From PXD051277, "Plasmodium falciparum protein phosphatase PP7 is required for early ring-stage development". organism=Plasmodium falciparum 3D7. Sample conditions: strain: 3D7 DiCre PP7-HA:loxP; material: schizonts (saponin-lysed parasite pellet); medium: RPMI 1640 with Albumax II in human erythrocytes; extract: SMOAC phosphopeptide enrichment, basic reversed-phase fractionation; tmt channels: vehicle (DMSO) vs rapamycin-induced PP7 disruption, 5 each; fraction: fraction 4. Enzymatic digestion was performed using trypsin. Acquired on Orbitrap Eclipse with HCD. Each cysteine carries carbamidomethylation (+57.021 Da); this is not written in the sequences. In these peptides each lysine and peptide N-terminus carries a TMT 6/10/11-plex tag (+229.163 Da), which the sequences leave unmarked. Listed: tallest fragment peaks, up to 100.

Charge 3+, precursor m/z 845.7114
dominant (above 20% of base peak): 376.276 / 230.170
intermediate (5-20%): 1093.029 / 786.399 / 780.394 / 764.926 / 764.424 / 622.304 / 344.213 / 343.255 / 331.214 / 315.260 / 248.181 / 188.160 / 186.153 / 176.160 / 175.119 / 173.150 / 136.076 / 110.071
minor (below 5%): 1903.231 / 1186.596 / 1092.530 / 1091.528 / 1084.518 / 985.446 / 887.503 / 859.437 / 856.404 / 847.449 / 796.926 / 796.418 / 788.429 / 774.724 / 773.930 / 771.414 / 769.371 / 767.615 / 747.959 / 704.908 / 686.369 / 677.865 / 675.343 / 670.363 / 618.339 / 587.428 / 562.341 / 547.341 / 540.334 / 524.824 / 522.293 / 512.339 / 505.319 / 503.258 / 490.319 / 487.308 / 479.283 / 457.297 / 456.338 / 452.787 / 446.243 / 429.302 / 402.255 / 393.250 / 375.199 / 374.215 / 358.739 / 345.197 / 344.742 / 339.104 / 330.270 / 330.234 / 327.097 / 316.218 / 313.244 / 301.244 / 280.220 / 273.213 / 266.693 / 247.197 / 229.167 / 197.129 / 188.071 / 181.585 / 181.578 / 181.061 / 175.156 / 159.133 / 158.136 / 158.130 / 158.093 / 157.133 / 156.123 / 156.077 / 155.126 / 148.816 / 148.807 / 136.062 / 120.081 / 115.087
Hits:
  NYDFSELS[Phospho]EKNS[Phospho]EQAR [90%]
Precursor mass error: -0.4 ppm
Intensity explained: 33%
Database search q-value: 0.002
From protein: Uncharacterized protein (PF3D7_1326600, A0A5K1K8I1)
Species: Plasmodium falciparum
Order not fixed by the main ion series: Y2-D3, L7-S12, Q14-A15
Peak annotations:
* 120.081 = imm. F
* 136.076 = imm. Y
* 158.093 = y1-NH3
* 175.119 = y1
* 230.170 = whole tag
* 316.218 = a1
* 344.213 = b1
* 374.215 = y3
* 479.283 = a2
* 503.258 = y4
* 522.293 = y7-H3PO4^2
* 622.304 = b3
* 769.371 = b4
* 856.404 = b5
* 985.446 = b6